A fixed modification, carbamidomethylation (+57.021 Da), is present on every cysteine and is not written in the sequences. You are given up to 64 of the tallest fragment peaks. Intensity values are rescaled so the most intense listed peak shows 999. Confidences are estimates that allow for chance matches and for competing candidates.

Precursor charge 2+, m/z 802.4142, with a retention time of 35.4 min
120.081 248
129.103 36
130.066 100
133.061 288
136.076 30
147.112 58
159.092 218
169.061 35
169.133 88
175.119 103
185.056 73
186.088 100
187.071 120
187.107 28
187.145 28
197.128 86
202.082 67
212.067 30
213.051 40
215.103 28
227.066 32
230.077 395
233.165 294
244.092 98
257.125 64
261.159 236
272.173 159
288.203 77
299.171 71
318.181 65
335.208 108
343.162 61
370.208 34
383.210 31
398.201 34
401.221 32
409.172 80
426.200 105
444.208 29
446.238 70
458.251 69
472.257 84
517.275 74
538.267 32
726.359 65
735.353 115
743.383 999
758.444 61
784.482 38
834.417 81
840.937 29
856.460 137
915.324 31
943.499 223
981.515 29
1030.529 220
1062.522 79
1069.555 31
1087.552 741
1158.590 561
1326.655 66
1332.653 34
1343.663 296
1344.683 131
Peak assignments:
  175.119 y1 +R
  272.173 y2 +P
  458.251 y3 +W
  743.383 y6 +PST
  856.460 y7 +I
  943.499 y8 +S
  472.257 y8 2+
  1030.529 y9 +S
  1087.552 y10 +G
  1158.590 y11 +A
  1343.663 y13 +GQ
  261.159 b2 +FL
  318.181 b3 +G
  446.238 b4 +Q
  517.275 b5 +A
  1332.653 b13
  726.359 y6-NH3
  1326.655 y13-NH3
  233.165 a2
  186.088 internal GQ
  257.125 internal GQA
  299.171 internal LGQ
  370.208 internal LGQA
  120.081 immonium F
  159.092 immonium W
Shortlist:
1) FLGQAGSSIPSTWPR (confidence 0.99)
Modified residues: none
Theoretical neutral mass: 1602.8154 Da
Organism: Homo sapiens

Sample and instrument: Sample origin: Homo sapiens. Sample details: run type: fraction series; strain: Hep3B; material: cells; health: hepatocellular carcinoma; method: Q Exactive, data-dependent LC-MS/MS; fraction: fraction 18. Fragmentation was carried out by HCD.